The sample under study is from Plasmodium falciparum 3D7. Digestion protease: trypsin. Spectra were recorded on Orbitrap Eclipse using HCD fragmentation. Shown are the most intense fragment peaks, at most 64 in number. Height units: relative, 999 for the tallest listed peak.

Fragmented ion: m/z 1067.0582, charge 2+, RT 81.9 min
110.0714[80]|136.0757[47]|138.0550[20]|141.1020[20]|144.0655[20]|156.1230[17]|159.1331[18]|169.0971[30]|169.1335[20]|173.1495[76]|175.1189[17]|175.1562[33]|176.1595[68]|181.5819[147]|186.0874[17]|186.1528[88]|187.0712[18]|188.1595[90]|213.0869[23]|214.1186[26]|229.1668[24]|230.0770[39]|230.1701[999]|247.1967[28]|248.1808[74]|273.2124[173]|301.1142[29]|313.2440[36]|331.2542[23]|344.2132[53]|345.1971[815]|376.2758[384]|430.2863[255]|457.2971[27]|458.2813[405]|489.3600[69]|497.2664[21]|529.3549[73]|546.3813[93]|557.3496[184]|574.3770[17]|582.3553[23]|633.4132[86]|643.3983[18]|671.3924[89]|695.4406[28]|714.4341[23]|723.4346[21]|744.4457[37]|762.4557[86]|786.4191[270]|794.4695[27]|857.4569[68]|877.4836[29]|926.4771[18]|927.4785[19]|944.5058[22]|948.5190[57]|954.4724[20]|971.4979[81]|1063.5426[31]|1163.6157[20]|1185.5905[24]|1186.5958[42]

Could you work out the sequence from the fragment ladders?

Precursor m/z 1067.0582, charge 2+, neutral mass 2132.102 Da.

For the y series, read from the C-terminus and start from water plus a proton (19.018):
y1 376.2758: +357.2580 = K(+229.16)
y2 489.3600: +113.0842 = L/I
y3 546.3813: +57.0213 = G
y4 633.4132: +87.0319 = S
y5 762.4557: +129.0425 = E
y6 877.4836: +115.0279 = D
y7 948.5190: +71.0354 = A
y8 1063.5426: +115.0236 = D
How far from the last y ion to MH+? 1069.57 = an unresolved gap

b ions: N-terminus first, starting mass one proton (1.007):
b1 345.1971: +344.1898 = D with the terminal +229.16
b2 458.2813: +113.0842 = L/I
b3 557.3496: +99.0683 = V
b4 671.3924: +114.0428 = N
b5 786.4191: +115.0267 = D
b6 857.4569: +71.0378 = A
b7 971.4979: +114.0410 = N
b9 1185.5905: +214.0926 = possibly D + V

Across the two ladders, b 971.4979 to the complement of y 1063.5426: 99.08 = V

The matched peptide is [TMT6plex]-DLVNDANVDADESGLK[TMT6plex], calculated mass 2132.100 Da. The steps do not tell L from I, so the letters chosen there are not shown by the ladders.

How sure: 99%
Marked peaks: 186.0874 (int(AN)), 187.0712 (int(DA)), 214.1186 (int(VN)), 230.0770 (int(ND)), 230.1701 (cleaved tag), 301.1142 (int(NDA)), 345.1971 (b1), 376.2758 (y1), 430.2863 (a2), 458.2813 (b2), 489.3600 (y2), 529.3549 (a3), 546.3813 (y3), 557.3496 (b3), 633.4132 (y4), 643.3983 (a4), 671.3924 (b4), 744.4457 (y5-H2O), 762.4557 (y5), 786.4191 (b5), 857.4569 (b6), 877.4836 (y6), 948.5190 (y7), 954.4724 (b7-NH3), 971.4979 (b7), 1063.5426 (y8), 1185.5905 (b9)